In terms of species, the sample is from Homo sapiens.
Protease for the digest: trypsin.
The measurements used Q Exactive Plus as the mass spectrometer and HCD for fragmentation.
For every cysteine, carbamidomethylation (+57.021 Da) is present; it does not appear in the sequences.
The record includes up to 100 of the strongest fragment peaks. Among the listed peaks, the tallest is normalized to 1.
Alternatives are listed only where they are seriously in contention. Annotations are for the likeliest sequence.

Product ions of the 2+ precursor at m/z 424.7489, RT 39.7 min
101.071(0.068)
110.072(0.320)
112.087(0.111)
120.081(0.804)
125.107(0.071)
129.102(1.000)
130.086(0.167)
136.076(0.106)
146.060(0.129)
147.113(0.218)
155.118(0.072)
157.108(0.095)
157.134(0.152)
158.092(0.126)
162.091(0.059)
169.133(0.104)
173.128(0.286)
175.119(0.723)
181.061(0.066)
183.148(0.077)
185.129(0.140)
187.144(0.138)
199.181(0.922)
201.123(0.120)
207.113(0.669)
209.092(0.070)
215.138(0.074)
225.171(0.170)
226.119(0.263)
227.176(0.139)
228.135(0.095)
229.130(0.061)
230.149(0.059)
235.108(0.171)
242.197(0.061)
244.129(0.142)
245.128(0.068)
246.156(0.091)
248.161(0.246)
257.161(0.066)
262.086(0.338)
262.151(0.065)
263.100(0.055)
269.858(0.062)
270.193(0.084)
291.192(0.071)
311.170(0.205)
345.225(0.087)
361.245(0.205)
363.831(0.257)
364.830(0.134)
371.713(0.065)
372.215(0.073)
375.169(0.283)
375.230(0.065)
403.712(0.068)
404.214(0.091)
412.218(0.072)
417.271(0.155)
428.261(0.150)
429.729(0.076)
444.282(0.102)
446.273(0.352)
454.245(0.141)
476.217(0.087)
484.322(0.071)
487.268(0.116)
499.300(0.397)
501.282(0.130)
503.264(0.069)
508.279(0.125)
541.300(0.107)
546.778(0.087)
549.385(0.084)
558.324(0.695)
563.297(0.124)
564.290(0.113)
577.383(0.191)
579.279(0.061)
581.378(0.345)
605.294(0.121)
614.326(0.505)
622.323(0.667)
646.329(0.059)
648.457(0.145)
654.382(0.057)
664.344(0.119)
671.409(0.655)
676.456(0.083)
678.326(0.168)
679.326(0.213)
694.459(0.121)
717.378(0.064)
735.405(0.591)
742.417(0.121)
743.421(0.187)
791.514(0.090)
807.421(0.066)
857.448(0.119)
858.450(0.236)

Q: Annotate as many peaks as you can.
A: [(147.113, "y1"), (248.161, "y2"), (361.245, "y3"), (508.279, "y4"), (622.323, "y5"), (735.405, "y6"), (227.176, "b2"), (129.102, "y1-H2O"), (130.086, "y1-NH3"), (230.149, "y2-H2O"), (444.282, "y4-CH4SO"), (558.324, "y5-CH4SO"), (605.294, "y5-NH3"), (671.409, "y6-CH4SO"), (199.181, "a2")]

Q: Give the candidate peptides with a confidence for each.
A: ILNM(ox)LTK, firm

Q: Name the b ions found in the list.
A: b2.

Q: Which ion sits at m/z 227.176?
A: Assignment for m/z 227.176: b2, i.e. the first 2 residues (IL), charge 1+.

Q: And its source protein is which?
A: Transcription initiation factor TFIID subunit 2 (TAF2, Q6P1X5), residues 926 to 932.

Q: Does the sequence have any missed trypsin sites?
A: None.